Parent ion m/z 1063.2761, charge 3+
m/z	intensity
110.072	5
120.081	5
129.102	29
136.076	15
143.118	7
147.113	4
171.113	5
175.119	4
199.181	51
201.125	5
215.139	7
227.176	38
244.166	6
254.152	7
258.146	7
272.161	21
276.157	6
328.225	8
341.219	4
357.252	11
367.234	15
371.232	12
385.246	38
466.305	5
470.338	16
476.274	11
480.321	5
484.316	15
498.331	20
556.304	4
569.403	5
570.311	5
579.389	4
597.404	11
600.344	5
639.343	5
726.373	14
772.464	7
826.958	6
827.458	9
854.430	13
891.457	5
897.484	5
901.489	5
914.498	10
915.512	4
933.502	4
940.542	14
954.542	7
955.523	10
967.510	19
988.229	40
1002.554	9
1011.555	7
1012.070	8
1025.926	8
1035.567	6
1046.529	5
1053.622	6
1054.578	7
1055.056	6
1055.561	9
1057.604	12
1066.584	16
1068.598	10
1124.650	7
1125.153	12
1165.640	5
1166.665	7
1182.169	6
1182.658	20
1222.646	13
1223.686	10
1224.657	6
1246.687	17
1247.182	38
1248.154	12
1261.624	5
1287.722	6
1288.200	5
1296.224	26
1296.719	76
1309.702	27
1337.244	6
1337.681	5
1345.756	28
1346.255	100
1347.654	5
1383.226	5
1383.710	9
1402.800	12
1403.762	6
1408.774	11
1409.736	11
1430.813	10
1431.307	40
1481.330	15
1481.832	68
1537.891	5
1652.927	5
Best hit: ILTGIVVEDLILKEDKVSGVVIQSYSIEK - 99%
Calculated mass: 3186.8003 Da; Bonds covered: 22 of 28; Protein's organism: Methanococcus maripaludis; Observed mass: 3186.806 Da; Order taken from the database: L12-K16, S18-G19, S26-I27
Ion assignments: 147.11 = y1 | 276.16 = y2 | 476.27 = y4 | 639.34 = y5 | 726.37 = y6 | 854.43 = y7 | 967.51 = y8 | 1066.58 = y9 | 1165.64 = y10 | 1309.70 = y12 | 1408.77 = y13 | 1011.56 = y18 2+ | 1124.65 = y20 2+ | 1182.17 = y21 2+ | 1246.69 = y22 2+ | 1296.22 = y23 2+ | 1345.76 = y24 2+ | 1430.81 = y26 2+ | 1481.33 = y27 2+ | 1537.89 = y28 2+ | 227.18 = b2 | 328.23 = b3 | 385.25 = b4 | 498.33 = b5 | 597.40 = b6 | 940.54 = b9 | 1053.62 = b10 | 129.10 = y1-H2O | 258.15 = y2-H2O | 371.23 = y3-H2O | 1002.55 = y18-H2O 2+ | 1287.72 = y23-NH3 2+ | 1337.24 = y24-NH3 2+ | 367.23 = b4-H2O | 480.32 = b5-H2O | 579.39 = b6-H2O | 199.18 = a2 | 357.25 = a4 | 470.34 = a5 | 569.40 = a6 | 1057.60 = precursor-NH3 3+ | 143.12 = GI-CO internal | 171.11 = GI internal | 201.13 = SI internal | 215.14 = LT internal | 254.15 = LTG-H2O internal | 272.16 = LTG internal | 341.22 = VIQ internal | 484.32 = ILKE internal | 136.08 = imm Y | 1125.15 = y20 2+ M+1 | 1247.18 = y22 2+ M+1 | 1296.72 = y23 2+ M+1

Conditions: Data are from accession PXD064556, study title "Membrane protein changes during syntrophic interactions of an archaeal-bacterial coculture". The study covers Nitratidesulfovibrio vulgaris str. Hildenborough and Methanococcus maripaludis S2. Sample details: treatment: monoculture; material: whole cells; medium: CCMA medium, anaerobic, 37 °C; time: stationary phase. Digestion: trypsin. The mass spectrometer used was Orbitrap Exploris 480, with HCD as the fragmentation method.